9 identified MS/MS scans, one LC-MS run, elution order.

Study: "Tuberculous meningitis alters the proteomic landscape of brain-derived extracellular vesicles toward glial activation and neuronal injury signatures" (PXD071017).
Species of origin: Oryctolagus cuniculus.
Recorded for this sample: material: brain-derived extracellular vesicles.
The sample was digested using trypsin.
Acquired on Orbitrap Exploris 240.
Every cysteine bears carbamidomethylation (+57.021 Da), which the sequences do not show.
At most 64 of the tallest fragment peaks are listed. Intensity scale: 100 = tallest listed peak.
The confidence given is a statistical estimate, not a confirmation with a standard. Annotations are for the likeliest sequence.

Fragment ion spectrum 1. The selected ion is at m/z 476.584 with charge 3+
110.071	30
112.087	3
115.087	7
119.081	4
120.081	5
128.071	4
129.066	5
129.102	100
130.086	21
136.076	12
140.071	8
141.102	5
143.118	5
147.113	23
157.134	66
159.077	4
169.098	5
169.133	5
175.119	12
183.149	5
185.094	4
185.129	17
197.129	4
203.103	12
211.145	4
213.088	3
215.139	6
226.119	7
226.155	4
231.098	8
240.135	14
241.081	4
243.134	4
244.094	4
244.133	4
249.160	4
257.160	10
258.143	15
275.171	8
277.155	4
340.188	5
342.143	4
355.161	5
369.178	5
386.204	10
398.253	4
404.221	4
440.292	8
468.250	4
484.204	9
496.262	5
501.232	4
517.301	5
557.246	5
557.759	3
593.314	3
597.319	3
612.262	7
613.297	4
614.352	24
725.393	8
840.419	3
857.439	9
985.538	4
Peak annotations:
| m/z | ion |
|---|---|
| 147.113 | y1 +K |
| 275.171 | y2 +Q |
| 404.221 | y3 +E |
| 517.301 | y4 +L |
| 614.352 | y5 +P |
| 857.439 | y7 +DQ |
| 985.538 | y8 +K |
| 185.129 | b2 +AL |
| 129.102 | y1-18 |
| 130.086 | y1-17 |
| 257.160 | y2-18 |
| 258.143 | y2-17 |
| 386.204 | y3-18 |
| 597.319 | y5-17 |
| 725.393 | y6-17 |
| 840.419 | y7-17 |
| 613.297 | y10-18^2 |
| 277.155 | b5-18^2 |
| 157.134 | a2 |
| 340.188 | internal PLE |
| 468.250 | internal QPLE |
| 501.232 | internal EKDQ |
Leading candidate: ALEEKDQPLEQK
Confidence: 99%
Chemical formula: C61H102N16O23; Backbone bonds with an ion: 8 of 11; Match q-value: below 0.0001

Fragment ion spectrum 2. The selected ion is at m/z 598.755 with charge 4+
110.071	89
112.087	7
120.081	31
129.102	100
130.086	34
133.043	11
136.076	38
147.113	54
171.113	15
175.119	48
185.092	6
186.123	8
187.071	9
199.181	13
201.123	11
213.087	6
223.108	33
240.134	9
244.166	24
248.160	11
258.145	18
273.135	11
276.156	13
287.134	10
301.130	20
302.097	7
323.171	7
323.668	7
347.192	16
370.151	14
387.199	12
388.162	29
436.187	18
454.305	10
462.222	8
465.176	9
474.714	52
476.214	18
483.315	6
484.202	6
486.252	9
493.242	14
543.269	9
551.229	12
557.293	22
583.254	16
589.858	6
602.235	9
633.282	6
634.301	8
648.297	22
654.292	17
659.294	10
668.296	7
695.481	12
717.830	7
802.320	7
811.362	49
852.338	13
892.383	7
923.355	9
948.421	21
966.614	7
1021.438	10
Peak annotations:
| m/z | ion |
|---|---|
| 147.113 | y1 +K |
| 276.156 | y2 +E |
| 436.187 | y3 +C |
| 583.254 | y4 +F |
| 654.292 | y5 +A |
| 493.242 | b4 |
| 129.102 | y1-18 |
| 130.086 | y1-17 |
| 258.145 | y2-18 |
| 476.214 | b4-17 |
| 287.134 | b5-17^2 |
| 110.071 | Imm-H |
| 120.081 | Imm-F |
| 133.043 | Imm-C(cam) |
| 136.076 | Imm-Y |
Leading candidate: KYSNPTNCYHEESQAFCEK
Confidence: 90%
Chemical formula: C101H146N28O36S2; Backbone bonds with an ion: 6 of 18; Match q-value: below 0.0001

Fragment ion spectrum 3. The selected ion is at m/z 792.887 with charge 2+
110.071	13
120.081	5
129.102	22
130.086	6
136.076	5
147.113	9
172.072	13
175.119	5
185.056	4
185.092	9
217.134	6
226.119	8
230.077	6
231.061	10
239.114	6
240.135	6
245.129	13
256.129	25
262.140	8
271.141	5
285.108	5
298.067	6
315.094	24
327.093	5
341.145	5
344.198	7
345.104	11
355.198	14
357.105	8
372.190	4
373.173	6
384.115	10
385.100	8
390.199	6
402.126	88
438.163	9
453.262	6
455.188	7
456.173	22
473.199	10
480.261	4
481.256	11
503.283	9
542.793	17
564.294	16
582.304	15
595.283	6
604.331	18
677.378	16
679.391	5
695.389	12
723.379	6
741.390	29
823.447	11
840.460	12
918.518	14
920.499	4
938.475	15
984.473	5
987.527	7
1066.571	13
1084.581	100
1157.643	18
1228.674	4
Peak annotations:
| m/z | ion |
|---|---|
| 147.113 | y1 +K |
| 262.140 | y2 +D |
| 390.199 | y3 +Q |
| 503.283 | y4 +I |
| 604.331 | y5 +T |
| 741.390 | y6 +H |
| 840.460 | y7 +V |
| 987.527 | y8 +F |
| 1084.581 | y9 +P |
| 542.793 | y9^2 |
| 231.061 | b2 +DD |
| 345.104 | b3 +N |
| 402.126 | b4 +G |
| 129.102 | y1-18 |
| 130.086 | y1-17 |
| 372.190 | y3-18 |
| 373.173 | y3-17 |
| 723.379 | y6-18 |
| 1066.571 | y9-18 |
| 327.093 | b3-18 |
| 384.115 | b4-18 |
| 385.100 | b4-17 |
| 172.072 | internal NG |
| 217.134 | internal PF-28 |
| 230.077 | internal DN |
| 239.114 | internal HT |
| 245.129 | internal PF |
| 271.141 | internal NGV |
| 344.198 | internal VPF |
| 480.261 | internal HTIQ |
| 481.256 | internal PFVH |
| 582.304 | internal PFVHT |
| 695.389 | internal PFVHTI |
| 110.071 | Imm-H |
| 120.081 | Imm-F |
Leading candidate: DDNGVPFVHTIQDK
Confidence: 99%
Chemical formula: C69H105N19O24; Backbone bonds with an ion: 12 of 13; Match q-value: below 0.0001

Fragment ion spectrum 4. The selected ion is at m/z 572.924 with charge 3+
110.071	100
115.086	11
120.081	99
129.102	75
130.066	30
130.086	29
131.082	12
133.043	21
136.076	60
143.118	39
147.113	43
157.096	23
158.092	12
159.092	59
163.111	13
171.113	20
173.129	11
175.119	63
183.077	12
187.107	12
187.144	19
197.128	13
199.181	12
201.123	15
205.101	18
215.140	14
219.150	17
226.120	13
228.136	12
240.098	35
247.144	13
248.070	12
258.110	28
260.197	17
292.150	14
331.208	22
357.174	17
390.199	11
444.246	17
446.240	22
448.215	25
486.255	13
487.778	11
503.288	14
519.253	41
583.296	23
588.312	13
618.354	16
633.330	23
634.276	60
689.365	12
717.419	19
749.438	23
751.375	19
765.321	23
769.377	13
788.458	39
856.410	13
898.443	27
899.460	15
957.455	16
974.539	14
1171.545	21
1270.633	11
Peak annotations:
| m/z | ion |
|---|---|
| 175.119 | y1 +R |
| 448.215 | y4 +SGE |
| 519.253 | y5 +A |
| 634.276 | y6 +D |
| 765.321 | y7 +M |
| 486.255 | b4 |
| 633.330 | b5 +F |
| 158.092 | y1-17 |
| 120.081 | Imm-F |
Leading candidate: KLEDFMSTMDASGER
Confidence: 99%
Chemical formula: C70H113N19O27S2; Backbone bonds with an ion: 7 of 14; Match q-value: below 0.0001

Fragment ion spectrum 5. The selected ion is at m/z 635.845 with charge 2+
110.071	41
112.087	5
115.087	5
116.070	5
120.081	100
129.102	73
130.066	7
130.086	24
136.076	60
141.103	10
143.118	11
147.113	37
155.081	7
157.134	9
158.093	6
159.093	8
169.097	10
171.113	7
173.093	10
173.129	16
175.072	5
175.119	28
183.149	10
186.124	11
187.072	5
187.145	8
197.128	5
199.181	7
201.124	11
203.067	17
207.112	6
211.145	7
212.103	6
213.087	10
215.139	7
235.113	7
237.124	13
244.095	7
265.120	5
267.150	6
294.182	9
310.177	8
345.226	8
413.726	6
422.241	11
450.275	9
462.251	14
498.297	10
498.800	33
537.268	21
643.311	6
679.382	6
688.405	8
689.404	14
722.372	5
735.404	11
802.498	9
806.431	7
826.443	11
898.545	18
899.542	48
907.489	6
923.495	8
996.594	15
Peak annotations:
| m/z | ion |
|---|---|
| 175.119 | y1 +R |
| 345.226 | y3 +GL |
| 826.443 | y8 |
| 413.726 | y8^2 |
| 923.495 | y9 +P |
| 462.251 | y9^2 |
| 158.093 | y1-17 |
| 207.112 | a2 |
| 112.087 | Imm-R-17 |
| 120.081 | Imm-F |
Leading candidate: SFLPPGPTEGLR
Confidence: 90%
Chemical formula: C58H91N15O17; Backbone bonds with an ion: 4 of 11; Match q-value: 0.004

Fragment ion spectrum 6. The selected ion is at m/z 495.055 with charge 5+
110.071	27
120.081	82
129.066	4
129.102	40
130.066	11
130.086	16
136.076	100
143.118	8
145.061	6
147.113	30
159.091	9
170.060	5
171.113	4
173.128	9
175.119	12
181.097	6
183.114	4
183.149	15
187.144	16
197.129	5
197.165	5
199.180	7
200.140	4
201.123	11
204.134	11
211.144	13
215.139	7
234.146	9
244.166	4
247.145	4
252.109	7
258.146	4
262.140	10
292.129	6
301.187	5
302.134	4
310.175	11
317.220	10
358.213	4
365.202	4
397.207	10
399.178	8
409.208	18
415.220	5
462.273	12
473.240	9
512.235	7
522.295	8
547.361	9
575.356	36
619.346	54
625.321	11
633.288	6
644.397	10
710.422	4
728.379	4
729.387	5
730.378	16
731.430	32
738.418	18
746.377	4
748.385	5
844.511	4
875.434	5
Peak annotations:
| m/z | ion |
|---|---|
| 147.113 | y1 +K |
| 234.146 | y2 +S |
| 397.207 | y3 +Y |
| 512.235 | y4 +D |
| 625.321 | y5 +L |
| 399.178 | b3 +FNH |
| 633.288 | b5 +FS |
| 129.102 | y1-18 |
| 130.086 | y1-17 |
| 110.071 | Imm-H |
| 120.081 | Imm-F |
| 136.076 | Imm-Y |
Leading candidate: FNHFSLTLNTNHGHILLDYSK
Confidence: 90%
Chemical formula: C113H167N31O32; Backbone bonds with an ion: 7 of 20; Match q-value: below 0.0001
Probable second peptide in the scan: SGLSDVILGK, charge 2, m/z 494.79; its peaks: b2 145.061, y2 204.134, b3 258.146, y3 317.220, y6 644.397, y7 731.430, y8 844.511

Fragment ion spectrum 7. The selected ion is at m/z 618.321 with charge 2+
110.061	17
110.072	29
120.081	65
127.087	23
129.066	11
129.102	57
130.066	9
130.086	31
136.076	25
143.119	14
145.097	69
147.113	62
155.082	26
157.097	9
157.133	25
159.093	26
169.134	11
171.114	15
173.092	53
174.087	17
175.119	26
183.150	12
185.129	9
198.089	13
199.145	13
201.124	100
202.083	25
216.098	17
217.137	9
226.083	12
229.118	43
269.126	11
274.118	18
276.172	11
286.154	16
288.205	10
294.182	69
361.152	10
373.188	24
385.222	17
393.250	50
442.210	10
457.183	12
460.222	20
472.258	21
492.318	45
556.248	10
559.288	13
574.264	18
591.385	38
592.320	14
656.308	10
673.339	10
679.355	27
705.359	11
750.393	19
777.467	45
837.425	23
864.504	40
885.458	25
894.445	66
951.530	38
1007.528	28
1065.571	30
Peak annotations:
| m/z | ion |
|---|---|
| 175.119 | y1 +R |
| 592.320 | y5 |
| 679.355 | y6 +S |
| 750.393 | y7 +A |
| 837.425 | y8 +S |
| 894.445 | y9 +G |
| 1007.528 | y10 +L |
| 229.118 | b2 +DI |
| 201.124 | a2 |
| 198.089 | internal GSA-18 |
| 216.098 | internal GSA |
| 120.081 | Imm-F |
Leading candidate: DILGSASGVFNR
Confidence: 99%
Chemical formula: C53H86N16O18; Backbone bonds with an ion: 7 of 11; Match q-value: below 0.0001

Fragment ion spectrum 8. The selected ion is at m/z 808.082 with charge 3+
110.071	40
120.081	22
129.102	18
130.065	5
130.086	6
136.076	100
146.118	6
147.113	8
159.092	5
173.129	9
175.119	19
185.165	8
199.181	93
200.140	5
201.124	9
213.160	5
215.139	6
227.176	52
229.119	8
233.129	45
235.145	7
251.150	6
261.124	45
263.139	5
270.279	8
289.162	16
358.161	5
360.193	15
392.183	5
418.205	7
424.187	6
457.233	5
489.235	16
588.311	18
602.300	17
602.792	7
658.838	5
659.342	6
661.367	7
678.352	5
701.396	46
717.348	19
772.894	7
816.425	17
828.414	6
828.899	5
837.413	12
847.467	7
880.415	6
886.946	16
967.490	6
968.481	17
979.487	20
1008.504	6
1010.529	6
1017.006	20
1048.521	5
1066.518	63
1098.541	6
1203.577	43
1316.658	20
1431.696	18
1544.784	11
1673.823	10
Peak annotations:
| m/z | ion |
|---|---|
| 175.119 | y1 +R |
| 289.162 | y2 +N |
| 418.205 | y3 +E |
| 588.311 | y5 +GI |
| 701.396 | y6 +L |
| 816.425 | y7 +D |
| 979.487 | y8 +Y |
| 1066.518 | y9 +S |
| 1203.577 | y10 +H |
| 602.300 | y10^2 |
| 1316.658 | y11 +L |
| 658.838 | y11^2 |
| 1431.696 | y12 +D |
| 1544.784 | y13 +L |
| 772.894 | y13^2 |
| 1673.823 | y14 +E |
| 837.413 | y14^2 |
| 886.946 | y15^2 +V |
| 968.481 | y16^2 +Y |
| 1017.006 | y17^2 +P |
| 1098.541 | y18^2 +Y |
| 227.176 | b2 +LI |
| 1048.521 | y9-18 |
| 828.414 | y14-18^2 |
| 828.899 | y14-17^2 |
| 1008.504 | y17-17^2 |
| 199.181 | a2 |
| 201.124 | internal VE-28 |
| 229.119 | internal VE |
| 233.129 | internal YP-28 |
| 235.145 | internal YV-28 |
| 251.150 | internal LH |
| 261.124 | internal YP |
| 263.139 | internal YV |
| 358.161 | internal ELD |
| 360.193 | internal PYV |
| 392.183 | internal YVE |
| 424.187 | internal YPY |
| 457.233 | internal VELD |
| 489.235 | internal PYVE |
| 717.348 | internal PYVELD |
| 110.071 | Imm-H |
| 136.076 | Imm-Y |
| 659.342 | y11^2+i |
Leading candidate: LIYPYVELDLHSYDLGIENR
Confidence: 99%
Chemical formula: C112H168N26O34; Backbone bonds with an ion: 17 of 19; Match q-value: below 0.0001

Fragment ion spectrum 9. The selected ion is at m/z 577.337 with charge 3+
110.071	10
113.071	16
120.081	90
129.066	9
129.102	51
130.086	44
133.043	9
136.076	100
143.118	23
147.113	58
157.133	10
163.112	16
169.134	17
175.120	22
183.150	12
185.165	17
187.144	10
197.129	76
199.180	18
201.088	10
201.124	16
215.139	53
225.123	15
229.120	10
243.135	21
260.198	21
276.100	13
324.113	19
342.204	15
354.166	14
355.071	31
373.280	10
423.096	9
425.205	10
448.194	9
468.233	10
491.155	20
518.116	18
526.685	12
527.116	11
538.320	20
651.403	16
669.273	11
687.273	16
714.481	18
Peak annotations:
| m/z | ion |
|---|---|
| 147.113 | y1 +K |
| 260.198 | y2 +I |
| 373.280 | y3 +L |
| 187.144 | y3^2 |
| 714.481 | y6 +ILD |
| 243.135 | b2 +EI |
| 342.204 | b3 +V |
| 129.102 | y1-18 |
| 130.086 | y1-17 |
| 225.123 | b2-18 |
| 215.139 | a2 |
| 136.076 | Imm-Y |
Leading candidate: EIVDSYLPVILDLIK
Confidence: 90%
Chemical formula: C82H136N16O24; Backbone bonds with an ion: 6 of 14; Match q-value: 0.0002